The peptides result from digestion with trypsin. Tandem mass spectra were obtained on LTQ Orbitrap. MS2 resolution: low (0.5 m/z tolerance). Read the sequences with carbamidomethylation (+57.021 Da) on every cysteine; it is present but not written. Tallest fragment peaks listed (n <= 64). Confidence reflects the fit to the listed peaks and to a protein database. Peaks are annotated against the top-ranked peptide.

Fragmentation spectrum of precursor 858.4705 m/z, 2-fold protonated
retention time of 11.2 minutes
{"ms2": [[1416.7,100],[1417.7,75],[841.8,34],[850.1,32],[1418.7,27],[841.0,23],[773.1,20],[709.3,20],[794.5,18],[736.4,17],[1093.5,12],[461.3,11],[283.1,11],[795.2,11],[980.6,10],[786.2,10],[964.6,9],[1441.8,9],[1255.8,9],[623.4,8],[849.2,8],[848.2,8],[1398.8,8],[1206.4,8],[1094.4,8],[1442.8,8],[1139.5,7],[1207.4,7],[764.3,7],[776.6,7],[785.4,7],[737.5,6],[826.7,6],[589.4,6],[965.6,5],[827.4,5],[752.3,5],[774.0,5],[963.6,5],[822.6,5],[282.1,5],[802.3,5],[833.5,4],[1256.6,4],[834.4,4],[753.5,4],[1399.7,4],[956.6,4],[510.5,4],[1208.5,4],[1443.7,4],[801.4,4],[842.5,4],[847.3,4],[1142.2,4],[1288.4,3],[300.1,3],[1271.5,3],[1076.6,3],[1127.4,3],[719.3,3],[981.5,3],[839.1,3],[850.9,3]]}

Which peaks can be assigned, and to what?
{"b3-NH3": 283.1, "b3": 300.1, "y4": 461.3, "y5": 589.4, "b6": 623.4, "y12²⁺": 709.3, "y6-NH3": 719.3, "y6": 736.4, "y6 M+1": 737.5, "b7": 752.3, "y13²⁺": 773.1, "b8-H2O": 833.5, "precursor-H2O²⁺": 849.2, "b9-NH3": 963.6, "y8": 964.6, "y8 M+1": 965.6, "b9": 980.6, "b9 M+1": 981.5, "y9-NH3": 1076.6, "y9": 1093.5, "y9 M+1": 1094.4, "b11": 1255.8, "b11 M+1": 1256.6, "y12-H2O": 1398.8, "y12": 1416.7, "y12 M+1": 1417.7, "b13": 1441.8, "b13 M+1": 1442.8}

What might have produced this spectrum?
NGKPIIEVEFKGEQK [0.99]

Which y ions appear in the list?
y4, y5, y6, y8, y9, y12 and y13.

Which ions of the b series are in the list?
b3, b6, b7, b9, b11 and b13.